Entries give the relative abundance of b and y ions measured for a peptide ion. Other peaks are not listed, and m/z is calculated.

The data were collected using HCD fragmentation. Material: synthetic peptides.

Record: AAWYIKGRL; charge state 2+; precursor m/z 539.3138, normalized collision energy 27
132.102  7 y1+
143.081  10 b2+
329.161  30 b3+
345.224  21 y3+
375.237  15 y6++
468.277  100 y7++
473.319  37 y4+
473.767  12 b8++
492.224  17 b4+
503.795  31 y8++
586.404  51 y5+
605.308  5 b5+
749.467  67 y6+
935.546  17 y7+

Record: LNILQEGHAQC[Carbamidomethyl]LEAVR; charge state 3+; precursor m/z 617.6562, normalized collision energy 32
175.119  15 y1+
228.134  100 b2+
274.187  3 y2+
341.218  23 b3+
345.224  11 y3+
454.302  1 b4+
474.267  10 y4+
542.272  14 y9++
570.783  17 y10++
587.351  7 y5+
635.304  20 y11++
699.333  21 y12++
747.382  20 y6+
755.875  67 y13++
812.417  35 y14++
869.439  17 y15++
875.440  22 y7+
946.477  27 y8+
1083.536  6 y9+
1140.558  12 y10+
1269.600  8 y11+
1397.659  2 y12+

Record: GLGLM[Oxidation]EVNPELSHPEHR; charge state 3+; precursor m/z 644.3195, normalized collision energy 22
171.113  9 b2+
228.134  18 b3+
341.218  14 b4+
488.254  9 b5+
538.273  9 y4+
551.275  18 y9++
608.297  36 y10++
617.296  5 b6+
657.831  36 y11++
722.352  55 y12++
795.870  100 y13++
852.412  5 y14++
880.923  27 y15++

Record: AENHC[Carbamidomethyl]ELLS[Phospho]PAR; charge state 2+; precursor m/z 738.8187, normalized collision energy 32
175.119  40 y1+
201.087  19 b2+
246.156  8 y2+
343.209  100 y3+
452.189  40 b4+
510.207  14 y4+
581.757  22 y9++
612.219  28 b5+
638.779  12 y10++
741.262  29 b6+
854.346  42 b7+
967.430  15 b8+
1025.449  13 y8+

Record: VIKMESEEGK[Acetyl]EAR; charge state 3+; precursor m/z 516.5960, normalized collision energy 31
175.119  16 y1+
213.160  12 b2+
246.156  27 y2+
273.156  8 y4++
301.666  12 y5++
341.255  2 b3+
375.199  49 y3+
472.295  3 b4+
545.304  19 y4+
601.338  7 b5+
602.326  100 y5+
668.314  68 y11++
688.370  9 b6+
724.856  14 y12++
731.368  42 y6+
817.412  10 b7+
860.411  6 y7+
946.455  3 b8+
947.443  13 y8+
1076.485  9 y9+
1207.526  18 y10+

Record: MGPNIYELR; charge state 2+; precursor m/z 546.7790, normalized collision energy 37
175.119  24 y1+
189.069  7 b2+
286.122  5 b3+
288.203  58 y2+
400.165  3 b4+
417.246  26 y3+
452.748  14 y7++
513.249  1 b5+
580.309  100 y4+
693.393  48 y5+
807.436  56 y6+
904.489  16 y7+
961.510  31 y8+

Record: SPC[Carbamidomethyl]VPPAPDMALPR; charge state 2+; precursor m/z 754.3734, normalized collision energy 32
185.092  3 b2+
272.172  2 y2+
345.123  23 b3+
400.210  2 y7++
444.191  9 b4+
484.255  2 y9++
532.781  43 y10++
587.333  9 y5+
799.413  7 y7+
870.450  3 y8+
967.503  12 y9+
1064.556  100 y10+
1163.624  3 y11+
1323.655  2 y12+

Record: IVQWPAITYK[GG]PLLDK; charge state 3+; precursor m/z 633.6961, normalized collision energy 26
147.113  5 y1+
213.160  47 b2+
262.140  7 y2+
293.184  1 y5++
341.218  30 b3+
375.224  4 y3+
414.253  3 y6++
495.785  10 y7++
527.298  8 b4+
546.308  20 y8++
585.361  44 y5+
602.850  5 y9++
638.369  3 y10++
686.895  90 y11++
695.388  11 b6+
762.932  2 b12++
779.935  100 y12++
808.472  7 b7+
827.499  17 y6+
843.964  49 y13++
893.499  17 y14++
909.519  3 b8+
990.562  17 y7+
1091.609  31 y8+
1204.694  6 y9+
1275.731  3 y10+
1372.783  30 y11+

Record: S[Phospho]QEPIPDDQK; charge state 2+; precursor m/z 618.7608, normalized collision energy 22
147.113  2 y1+
275.171  6 y2+
296.064  16 b2+
390.198  3 y3+
406.711  5 y7++
425.107  37 b3+
471.232  4 y8++
505.225  2 y4+
522.160  2 b4+
602.278  86 y5+
635.244  17 b5+
715.362  2 y6+
812.415  100 y7+
941.457  10 y8+

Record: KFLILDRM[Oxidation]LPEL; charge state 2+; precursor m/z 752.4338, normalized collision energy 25
276.171  15 b2+
358.197  100 y3+
389.255  17 b3+
471.281  6 y4+
502.339  18 b4+
517.297  4 b8++
573.839  19 b9++
615.423  9 b5+
622.365  15 b10++
686.886  64 b11++
688.386  4 y11++
730.450  14 b6+
774.418  16 y6+
886.551  4 b7+
889.445  18 y7+
1002.529  37 y8+
1033.586  3 b8+
1115.613  24 y9+
1146.670  60 b9+
1228.697  23 y10+
1375.765  11 y11+